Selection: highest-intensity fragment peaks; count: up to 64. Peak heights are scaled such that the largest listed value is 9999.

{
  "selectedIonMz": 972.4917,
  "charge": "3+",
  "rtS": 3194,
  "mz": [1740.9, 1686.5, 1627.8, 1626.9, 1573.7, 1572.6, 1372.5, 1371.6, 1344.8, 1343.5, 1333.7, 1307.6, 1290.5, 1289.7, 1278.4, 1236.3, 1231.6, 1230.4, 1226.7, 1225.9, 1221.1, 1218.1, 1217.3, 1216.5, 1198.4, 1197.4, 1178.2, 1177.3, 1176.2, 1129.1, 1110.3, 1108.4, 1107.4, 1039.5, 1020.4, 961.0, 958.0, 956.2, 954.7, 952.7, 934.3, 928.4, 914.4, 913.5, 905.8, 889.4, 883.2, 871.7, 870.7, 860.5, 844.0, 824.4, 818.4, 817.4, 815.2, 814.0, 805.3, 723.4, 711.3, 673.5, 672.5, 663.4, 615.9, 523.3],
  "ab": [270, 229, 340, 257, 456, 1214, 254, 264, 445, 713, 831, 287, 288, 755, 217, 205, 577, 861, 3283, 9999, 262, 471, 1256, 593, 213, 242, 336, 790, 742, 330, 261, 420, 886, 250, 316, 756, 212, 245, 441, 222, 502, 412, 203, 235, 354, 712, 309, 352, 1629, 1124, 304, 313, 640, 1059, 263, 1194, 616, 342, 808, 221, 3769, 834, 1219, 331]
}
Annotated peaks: y4 = 523.3; y6 +TV = 723.4; y7 +H = 860.5; y8 +C[Carbamidomethyl] = 1020.4; y10 +PL = 1230.4; y10++ = 615.9; y11 +L = 1343.5; y11++ = 672.5; y14 +PAD = 1626.9; y14++ = 814.0; y15++ +I = 870.7; y23++ = 1333.7; b14 = 1572.6; y11-H2O++ = 663.4; y21+++ or b22+++ = 817.4; y21-NH3++ or b22-NH3++ = 1217.3; y21++ or b22++ = 1225.9; b14 isotope = 1573.7
Peptide matches:
  SYSKPPQC[Carbamidomethyl]LDIPADLPLC[Carbamidomethyl]HTVGYKR (near certain)
PTMs: carbamidomethylation on C8 and carbamidomethylation on C18; Theoretical neutral mass: 2914.4470 Da; Precursor mass error: +2.2 ppm; Backbone bonds with an ion: 9 of 24; Species: Homo sapiens; Order taken from the database: S1-Y2, S3-D10, P12-D14, P16-L17, T20-V21, G22-R25

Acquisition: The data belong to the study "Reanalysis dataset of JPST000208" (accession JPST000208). This one is from Homo sapiens. SILAC-labelled cell lysates (SW480 light, SW620 heavy) mixed, digested, separated by strong cation exchange fractionation followed by reversed-phase nanoLC-MS/MS with CID on an LTQ Orbitrap Velos. Conditions of this sample: material: cultured cells; health: colorectal cancer; mixed cell lines: SW480 (non-metastatic) and SW620 (metastatic). The digestion used trypsin. Recorded on LTQ Orbitrap Velos. Expect fragment mass errors of up to 0.5 m/z.